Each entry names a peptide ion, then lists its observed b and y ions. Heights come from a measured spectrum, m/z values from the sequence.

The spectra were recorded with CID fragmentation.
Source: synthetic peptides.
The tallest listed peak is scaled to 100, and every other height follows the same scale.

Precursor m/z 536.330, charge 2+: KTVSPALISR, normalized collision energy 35
175.119 = 2 = y1
230.150 = 11 = b2
262.151 = 5 = y2
292.674 = 5 = b6 2+
329.218 = 11 = b3
372.224 = 7 = y7 2+
375.235 = 7 = y3
416.250 = 12 = b4
449.274 = 4 = b9 2+
472.282 = 5 = y9 2+
488.319 = 5 = y4
513.303 = 11 = b5
559.356 = 4 = y5
584.340 = 2 = b6
656.409 = 70 = y6
697.424 = 4 = b7
743.441 = 57 = y7
810.508 = 4 = b8
842.509 = 73 = y8
943.557 = 100 = y9

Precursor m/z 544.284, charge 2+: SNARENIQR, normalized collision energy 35
175.119 = 58 = y1
202.082 = 21 = b2
215.114 = 3 = b4 2+
265.656 = 1 = y4 2+
273.119 = 8 = b3
303.178 = 28 = y2
336.657 = 4 = b6 2+
393.199 = 12 = b7 2+
408.228 = 8 = y6 2+
416.262 = 31 = y3
429.220 = 29 = b4
443.746 = 28 = y7 2+
457.228 = 8 = b8 2+
500.768 = 10 = y8 2+
530.305 = 80 = y4
558.263 = 26 = b5
659.347 = 70 = y5
672.306 = 44 = b6
785.390 = 50 = b7
886.485 = 5 = y7
913.449 = 100 = b8

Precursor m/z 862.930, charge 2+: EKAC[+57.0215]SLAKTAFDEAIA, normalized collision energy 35
329.182 = 2 = b3
403.219 = 2 = y4
489.213 = 2 = b4
518.246 = 2 = y5
576.245 = 3 = b5
604.311 = 2 = b11 2+
661.824 = 4 = b12 2+
665.314 = 2 = y6
689.329 = 6 = b6
698.842 = 2 = y13 2+
726.345 = 7 = b13 2+
734.361 = 3 = y14 2+
736.351 = 3 = y7
760.366 = 11 = b7
761.864 = 32 = b14 2+
798.409 = 9 = y15 2+
818.406 = 100 = b15 2+
837.399 = 6 = y8
888.461 = 4 = b8
965.494 = 4 = y9
989.508 = 5 = b9
1036.531 = 6 = y10
1060.546 = 7 = b10
1149.615 = 2 = y11
1207.614 = 5 = b11
1236.647 = 1 = y12
1322.641 = 4 = b12
1396.678 = 1 = y13
1467.715 = 1 = y14

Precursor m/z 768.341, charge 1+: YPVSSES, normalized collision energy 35
261.123 = 15 = b2
322.124 = 3 = y3
360.192 = 57 = b3
409.157 = 11 = y4
447.224 = 30 = b4
508.225 = 9 = y5
534.256 = 19 = b5
605.278 = 42 = y6
663.298 = 100 = b6

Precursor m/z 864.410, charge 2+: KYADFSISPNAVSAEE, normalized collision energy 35
277.103 = 5 = y2
292.166 = 1 = b2
348.140 = 3 = y3
363.203 = 2 = b3
435.172 = 17 = y4
478.230 = 3 = b4
505.253 = 2 = b9 2+
534.241 = 8 = y5
562.275 = 2 = b10 2+
597.793 = 2 = b11 2+
605.278 = 4 = y6
625.298 = 13 = b5
647.327 = 4 = b12 2+
690.843 = 11 = b13 2+
712.330 = 12 = b6
719.321 = 7 = y7
726.362 = 8 = b14 2+
790.883 = 66 = b15 2+
816.373 = 51 = y8
825.414 = 100 = b7
903.405 = 87 = y9
912.446 = 47 = b8
1009.499 = 3 = b9
1016.490 = 8 = y10
1103.521 = 16 = y11
1123.542 = 10 = b10
1194.579 = 13 = b11
1250.590 = 6 = y12
1293.647 = 54 = b12
1365.617 = 3 = y13
1380.679 = 8 = b13
1451.717 = 17 = b14

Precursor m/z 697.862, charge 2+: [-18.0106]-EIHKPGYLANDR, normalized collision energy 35
362.182 = 21 = b3
475.226 = 2 = y4
490.277 = 34 = b4
517.275 = 3 = y9 2+
585.804 = 2 = y10 2+
587.330 = 1 = b5
588.310 = 3 = y5
751.373 = 1 = y6
807.415 = 2 = b7
808.395 = 4 = y7
905.448 = 100 = y8
920.499 = 1 = b8
1033.542 = 5 = y9
1220.606 = 5 = b11

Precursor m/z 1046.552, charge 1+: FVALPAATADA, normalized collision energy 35
431.265 = 2 = b4
448.204 = 3 = y5
528.318 = 3 = b5
599.355 = 11 = b6
616.294 = 100 = y7
670.392 = 24 = b7
729.378 = 48 = y8
771.440 = 28 = b8
800.415 = 14 = y9
842.477 = 58 = b9
899.483 = 13 = y10
957.504 = 51 = b10